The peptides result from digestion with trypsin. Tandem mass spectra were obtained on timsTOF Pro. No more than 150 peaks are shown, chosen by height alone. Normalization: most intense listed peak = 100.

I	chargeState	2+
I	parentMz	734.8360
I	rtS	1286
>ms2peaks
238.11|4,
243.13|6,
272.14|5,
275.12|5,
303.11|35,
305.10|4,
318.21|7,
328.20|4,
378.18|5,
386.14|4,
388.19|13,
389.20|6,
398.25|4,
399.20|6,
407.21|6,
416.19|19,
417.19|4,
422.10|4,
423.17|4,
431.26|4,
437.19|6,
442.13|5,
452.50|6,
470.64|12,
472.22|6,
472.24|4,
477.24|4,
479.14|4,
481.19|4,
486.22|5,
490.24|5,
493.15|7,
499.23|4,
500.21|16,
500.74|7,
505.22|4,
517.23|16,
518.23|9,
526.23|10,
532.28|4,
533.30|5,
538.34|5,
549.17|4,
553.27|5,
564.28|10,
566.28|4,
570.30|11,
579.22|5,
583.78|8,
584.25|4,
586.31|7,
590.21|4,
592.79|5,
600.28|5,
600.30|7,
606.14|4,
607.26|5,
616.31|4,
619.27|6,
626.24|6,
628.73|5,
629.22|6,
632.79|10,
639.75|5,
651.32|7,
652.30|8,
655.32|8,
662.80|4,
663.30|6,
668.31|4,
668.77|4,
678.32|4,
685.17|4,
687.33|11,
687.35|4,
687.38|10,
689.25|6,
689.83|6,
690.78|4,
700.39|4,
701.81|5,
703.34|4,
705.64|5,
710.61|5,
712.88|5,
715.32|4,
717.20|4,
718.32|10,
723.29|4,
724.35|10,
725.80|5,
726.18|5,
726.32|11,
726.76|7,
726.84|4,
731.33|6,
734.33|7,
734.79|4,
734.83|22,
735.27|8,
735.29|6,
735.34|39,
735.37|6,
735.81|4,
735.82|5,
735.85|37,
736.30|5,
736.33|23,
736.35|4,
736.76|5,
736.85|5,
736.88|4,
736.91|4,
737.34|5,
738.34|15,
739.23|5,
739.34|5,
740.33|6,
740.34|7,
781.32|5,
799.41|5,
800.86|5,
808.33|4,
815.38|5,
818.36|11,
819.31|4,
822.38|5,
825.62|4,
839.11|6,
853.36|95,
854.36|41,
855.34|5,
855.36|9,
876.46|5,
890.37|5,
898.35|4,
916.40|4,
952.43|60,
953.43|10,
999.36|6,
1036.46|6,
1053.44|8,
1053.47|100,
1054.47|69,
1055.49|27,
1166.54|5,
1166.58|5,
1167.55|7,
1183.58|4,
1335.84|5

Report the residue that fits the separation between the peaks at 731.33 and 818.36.
The match is serine (S): gap 87.03, residue mass 87.03.

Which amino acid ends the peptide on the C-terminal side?
Lysine [K].

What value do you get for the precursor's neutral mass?
With 1.00728 as the proton mass, (m/z − 1.00728) × 2 = 1467.657 Da.

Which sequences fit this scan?
* MGNITVDSSSGC(+57.02)LK - secure, 99%

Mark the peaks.
y10 at 1053.47, y8 at 853.36, y10 13C at 1054.47, y9 at 952.43, y8 13C at 854.36, parent 2+ 13C at 735.34, b3 at 303.11, parent 2+ at 734.83, b4 at 416.19, b5-NH3 at 500.21, b5 at 517.23, y7 at 738.34, parent-NH3 2+ at 726.32, b8 at 818.36, y5 at 564.28, y9 13C at 953.43, b5 13C at 518.23, y8 13C2 at 855.36, y11 2+ at 583.78, y6 at 651.32, b7 at 731.33, y10-NH3 at 1036.46, a3 at 275.12, y11 at 1166.58, y4 at 477.24, b6 at 616.31, b5-H2O at 499.23

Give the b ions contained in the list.
b3, b4, b5, b6, b7 and b8.

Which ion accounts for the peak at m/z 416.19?
What appears at m/z 416.19 is b4, namely the first 4 residues (MGNI), charge 1+.